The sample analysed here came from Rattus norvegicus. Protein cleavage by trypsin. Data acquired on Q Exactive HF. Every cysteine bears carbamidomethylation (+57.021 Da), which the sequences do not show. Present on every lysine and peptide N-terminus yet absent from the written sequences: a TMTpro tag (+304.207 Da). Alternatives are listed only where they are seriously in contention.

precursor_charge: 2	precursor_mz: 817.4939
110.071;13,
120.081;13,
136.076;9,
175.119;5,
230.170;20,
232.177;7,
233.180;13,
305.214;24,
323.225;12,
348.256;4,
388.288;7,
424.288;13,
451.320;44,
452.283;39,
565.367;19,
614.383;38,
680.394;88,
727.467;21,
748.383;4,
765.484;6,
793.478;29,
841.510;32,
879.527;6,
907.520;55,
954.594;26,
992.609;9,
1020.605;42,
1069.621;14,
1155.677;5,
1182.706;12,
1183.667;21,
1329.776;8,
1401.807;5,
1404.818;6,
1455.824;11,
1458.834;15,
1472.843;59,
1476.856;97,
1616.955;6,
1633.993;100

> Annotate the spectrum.
451.320 → y1
614.383 → y2
727.467 → y3
841.510 → y4
954.594 → y5
1069.621 → y6
1182.706 → y7
452.283 → b1
565.367 → b2
680.394 → b3
793.478 → b4
907.520 → b5
1020.605 → b6
1183.667 → b7
424.288 → a1
765.484 → a4
879.527 → a5
992.609 → a6
1155.677 → a7
120.081 → imm F
136.076 → imm Y
305.214 → intact tag

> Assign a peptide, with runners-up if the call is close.
FLDINLYK
Conf.: very high, 99%

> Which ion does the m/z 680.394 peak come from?
The ion at m/z 680.394 is b3, corresponding to the first 3 residues (FLD), charge 1+.

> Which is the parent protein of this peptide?
CTP synthase 2 (Ctps2, Q5U2N0), residues 77 to 84.

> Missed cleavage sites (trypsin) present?
Zero.

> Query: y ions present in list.
y1, y2, y3, y4, y5, y6 and y7.